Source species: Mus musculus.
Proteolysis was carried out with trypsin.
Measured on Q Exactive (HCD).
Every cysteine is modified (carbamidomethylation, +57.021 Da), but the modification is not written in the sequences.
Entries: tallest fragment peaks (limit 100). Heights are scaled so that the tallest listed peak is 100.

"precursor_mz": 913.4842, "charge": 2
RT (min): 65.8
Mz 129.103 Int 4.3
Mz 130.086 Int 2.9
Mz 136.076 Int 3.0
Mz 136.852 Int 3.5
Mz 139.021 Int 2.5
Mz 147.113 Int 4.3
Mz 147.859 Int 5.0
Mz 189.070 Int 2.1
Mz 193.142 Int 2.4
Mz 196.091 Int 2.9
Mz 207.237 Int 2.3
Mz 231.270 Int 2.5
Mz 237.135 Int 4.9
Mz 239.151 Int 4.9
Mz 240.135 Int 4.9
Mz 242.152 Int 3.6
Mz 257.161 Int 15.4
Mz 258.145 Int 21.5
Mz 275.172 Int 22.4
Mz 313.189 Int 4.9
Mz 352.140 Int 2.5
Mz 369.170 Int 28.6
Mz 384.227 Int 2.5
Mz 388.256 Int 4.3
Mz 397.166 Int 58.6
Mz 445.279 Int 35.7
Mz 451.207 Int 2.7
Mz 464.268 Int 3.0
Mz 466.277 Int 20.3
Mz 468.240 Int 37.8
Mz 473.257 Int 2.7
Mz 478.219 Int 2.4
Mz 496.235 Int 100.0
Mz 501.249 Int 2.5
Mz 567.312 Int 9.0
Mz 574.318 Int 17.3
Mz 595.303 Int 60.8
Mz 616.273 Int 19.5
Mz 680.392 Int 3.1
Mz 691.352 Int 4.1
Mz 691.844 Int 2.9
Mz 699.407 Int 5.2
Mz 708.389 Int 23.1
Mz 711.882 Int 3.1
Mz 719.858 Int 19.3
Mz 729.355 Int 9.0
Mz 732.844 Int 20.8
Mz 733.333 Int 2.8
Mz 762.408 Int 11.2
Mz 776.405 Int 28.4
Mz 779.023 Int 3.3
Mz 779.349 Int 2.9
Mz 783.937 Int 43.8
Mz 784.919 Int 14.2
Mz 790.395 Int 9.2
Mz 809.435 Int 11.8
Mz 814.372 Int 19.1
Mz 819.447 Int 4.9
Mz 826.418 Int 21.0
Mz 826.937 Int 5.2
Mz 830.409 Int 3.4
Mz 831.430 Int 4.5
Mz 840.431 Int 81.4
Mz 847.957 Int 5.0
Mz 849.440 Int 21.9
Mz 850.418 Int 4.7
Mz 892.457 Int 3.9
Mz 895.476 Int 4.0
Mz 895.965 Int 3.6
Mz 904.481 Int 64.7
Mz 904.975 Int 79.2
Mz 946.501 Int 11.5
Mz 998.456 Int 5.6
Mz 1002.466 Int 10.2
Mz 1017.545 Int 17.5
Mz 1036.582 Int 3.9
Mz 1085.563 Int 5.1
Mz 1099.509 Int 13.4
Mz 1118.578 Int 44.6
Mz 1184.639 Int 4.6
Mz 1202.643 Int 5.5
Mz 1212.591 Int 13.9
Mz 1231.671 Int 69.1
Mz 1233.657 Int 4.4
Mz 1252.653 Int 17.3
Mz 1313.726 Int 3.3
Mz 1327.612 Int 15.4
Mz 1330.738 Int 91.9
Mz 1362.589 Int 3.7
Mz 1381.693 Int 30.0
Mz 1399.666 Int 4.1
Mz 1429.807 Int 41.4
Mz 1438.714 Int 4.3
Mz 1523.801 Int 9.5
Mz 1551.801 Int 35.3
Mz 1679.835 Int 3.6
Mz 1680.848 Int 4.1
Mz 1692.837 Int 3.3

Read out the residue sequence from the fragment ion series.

From precursor m/z 913.4842 and charge 2+, the neutral mass comes to 1824.954 Da.

y series from the C-terminal end, starting value H2O + H+ (19.018):
y1 147.113: +128.095 = K
y2 275.172: +128.059 = Q
y3 388.256: +113.084 = L/I
y4 445.279: +57.023 = G
y5 574.318: +129.039 = E
y7 790.395: +216.077 = possibly D + T, or E + S (order not shown)
y8 946.501: +156.106 = R
y9 1017.545: +71.044 = A
y10 1118.578: +101.033 = T
y11 1231.671: +113.093 = L/I
y12 1330.738: +99.067 = V
y13 1429.807: +99.069 = V
The whole peptide (MH+) lies 396.15 above the last y ion, matching a gap of unknown composition

b ladder (N-terminus first), start = proton (1.007):
b2 189.070: +188.063 = possibly G + M, or S + T (order not shown)
b4 397.166: +208.096 = possibly A + H (order not shown)
b5 496.235: +99.069 = V
b6 595.303: +99.068 = V
b7 708.389: +113.086 = L/I
b8 809.435: +101.046 = T
b10 1036.582: +227.147 = possibly A + R, or K + V (order not shown)
b12 1252.653: +216.071 = possibly D + T, or E + S (order not shown)
b13 1381.693: +129.040 = E
b14 1438.714: +57.021 = G
b15 1551.801: +113.087 = L/I
From the last b ion to the whole peptide (MH+ - H2O): 256.15 = possibly K + Q (order not shown)

Together the steps give {188.063}{208.096}VVLTAR{216.071}EGLQK, with each open stretch written as its mass. Leu and Ile weigh the same, so both are written L.

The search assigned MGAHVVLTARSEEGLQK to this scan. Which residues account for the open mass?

188.063 = MG (calculated 188.062)
208.096 = AH (calculated 208.096)
216.071 = SE (calculated 216.075)
The whole peptide comes to 1824.952 Da, against 1824.954 measured.

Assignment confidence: 0.99
Peak labels: 147.113 [y1]; 275.172 [y2]; 388.256 [y3]; 445.279 [y4]; 574.318 [y5]; 790.395 [y7]; 946.501 [y8]; 1017.545 [y9]; 1118.578 [y10]; 1231.671 [y11]; 1330.738 [y12]; 1429.807 [y13]; 783.937 [y14^2+]; 819.447 [y15^2+]; 847.957 [y16^2+]; 189.070 [b2]; 397.166 [b4]; 496.235 [b5]; 595.303 [b6]; 708.389 [b7]; 809.435 [b8]; 1036.582 [b10]; 1252.653 [b12]; 1381.693 [b13]; 691.352 [b13^2+]; 1438.714 [b14]; 719.858 [b14^2+]; 1551.801 [b15]; 776.405 [b15^2+]; 840.431 [b16^2+]; 129.103 [y1-18]; 130.086 [y1-17]; 257.161 [y2-18]; 258.145 [y2-17]; 1313.726 [y12-17]; 478.219 [b5-18]; 831.430 [b16-18^2+]; 369.170 [a4]; 468.240 [a5]; 567.312 [a6]; 680.392 [a7]; 1523.801 [a15]; 904.481 [precursor-18^2+]; 904.975 [precursor-17^2+]; 237.135 [internal HV]; 242.152 [internal LQ]